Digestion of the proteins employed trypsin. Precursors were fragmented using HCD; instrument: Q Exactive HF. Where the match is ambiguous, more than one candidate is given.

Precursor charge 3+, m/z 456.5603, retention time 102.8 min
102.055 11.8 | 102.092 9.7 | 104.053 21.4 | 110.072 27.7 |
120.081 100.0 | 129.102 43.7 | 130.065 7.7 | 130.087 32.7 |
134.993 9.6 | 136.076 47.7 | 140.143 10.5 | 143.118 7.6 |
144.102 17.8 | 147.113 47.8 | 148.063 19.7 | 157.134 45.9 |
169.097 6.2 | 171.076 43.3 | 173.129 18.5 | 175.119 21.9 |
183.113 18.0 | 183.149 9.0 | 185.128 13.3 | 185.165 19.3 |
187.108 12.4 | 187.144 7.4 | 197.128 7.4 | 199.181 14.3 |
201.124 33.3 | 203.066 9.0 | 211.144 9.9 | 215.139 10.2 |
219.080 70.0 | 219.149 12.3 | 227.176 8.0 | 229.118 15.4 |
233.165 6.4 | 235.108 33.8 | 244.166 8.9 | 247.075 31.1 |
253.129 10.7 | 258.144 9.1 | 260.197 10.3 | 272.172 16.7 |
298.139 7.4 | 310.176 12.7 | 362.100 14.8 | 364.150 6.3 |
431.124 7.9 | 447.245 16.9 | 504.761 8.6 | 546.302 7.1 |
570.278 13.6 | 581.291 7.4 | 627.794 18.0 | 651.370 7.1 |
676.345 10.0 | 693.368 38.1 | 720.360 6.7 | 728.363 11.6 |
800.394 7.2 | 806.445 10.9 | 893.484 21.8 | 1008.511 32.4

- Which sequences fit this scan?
  IDMDSIFRNEK 99%

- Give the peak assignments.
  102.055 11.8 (imm E) | 102.092 9.7 (none) | 104.053 21.4 (imm M) | 110.072 27.7 (none) |
120.081 100.0 (imm F) | 129.102 43.7 (y1-H2O+) | 130.065 7.7 (none) | 130.087 32.7 (y1-NH3+) |
134.993 9.6 (none) | 136.076 47.7 (none) | 140.143 10.5 (none) | 143.118 7.6 (none) |
144.102 17.8 (none) | 147.113 47.8 (y1+) | 148.063 19.7 (none) | 157.134 45.9 (none) |
169.097 6.2 (none) | 171.076 43.3 (none) | 173.129 18.5 (none) | 175.119 21.9 (none) |
183.113 18.0 (none) | 183.149 9.0 (none) | 185.128 13.3 (none) | 185.165 19.3 (none) |
187.108 12.4 (none) | 187.144 7.4 (none) | 197.128 7.4 (none) | 199.181 14.3 (none) |
201.124 33.3 (a2+) | 203.066 9.0 (none) | 211.144 9.9 (none) | 215.139 10.2 (none) |
219.080 70.0 (none) | 219.149 12.3 (none) | 227.176 8.0 (none) | 229.118 15.4 (b2+) |
233.165 6.4 (none) | 235.108 33.8 (none) | 244.166 8.9 (none) | 247.075 31.1 (none) |
253.129 10.7 (none) | 258.144 9.1 (y2-H2O+) | 260.197 10.3 (none) | 272.172 16.7 (none) |
298.139 7.4 (none) | 310.176 12.7 (none) | 362.100 14.8 (DMD internal) | 364.150 6.3 (none) |
431.124 7.9 (none) | 447.245 16.9 (y7++) | 504.761 8.6 (y8++) | 546.302 7.1 (y4+) |
570.278 13.6 (y9++) | 581.291 7.4 (none) | 627.794 18.0 (y10++) | 651.370 7.1 (none) |
676.345 10.0 (y5-NH3+) | 693.368 38.1 (y5+) | 720.360 6.7 (none) | 728.363 11.6 (none) |
800.394 7.2 (none) | 806.445 10.9 (y6+) | 893.484 21.8 (y7+) | 1008.511 32.4 (y8+)

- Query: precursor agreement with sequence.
  The m/z should be 456.5590 in theory, so the error is +2.9 ppm.